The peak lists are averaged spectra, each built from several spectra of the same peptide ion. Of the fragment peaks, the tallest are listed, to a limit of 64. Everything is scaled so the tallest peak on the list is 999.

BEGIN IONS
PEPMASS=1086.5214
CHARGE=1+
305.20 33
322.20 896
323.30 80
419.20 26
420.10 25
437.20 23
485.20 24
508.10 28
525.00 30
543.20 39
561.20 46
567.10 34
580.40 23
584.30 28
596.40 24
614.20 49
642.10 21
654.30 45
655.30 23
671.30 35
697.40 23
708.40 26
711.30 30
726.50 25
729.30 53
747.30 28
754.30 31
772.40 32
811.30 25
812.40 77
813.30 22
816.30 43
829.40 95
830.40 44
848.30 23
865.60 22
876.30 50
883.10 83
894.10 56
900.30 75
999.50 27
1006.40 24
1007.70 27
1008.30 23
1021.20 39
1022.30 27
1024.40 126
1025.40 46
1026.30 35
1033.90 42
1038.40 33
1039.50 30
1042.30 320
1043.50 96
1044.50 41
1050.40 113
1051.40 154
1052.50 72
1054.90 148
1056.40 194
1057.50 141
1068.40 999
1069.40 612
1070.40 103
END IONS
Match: SVAGTSFDFR
Conf.: 99%
Lower-ranked matches: nothing close
Elemental formula: C48H71N13O16
Theoretical neutral mass: 1085.5142 Da
Cleavages seen: 2 of 9
Protein match: Aldose 1-epimerase (galM, P0A9C3)
Peak assignments:
mz,ion
322.20,y2
829.40,y7
830.40,y7 isotope
1068.40,precursor-H2O

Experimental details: organism=Escherichia coli. Fragmentation | CID. Fragment m/z values are accurate only to about 0.5.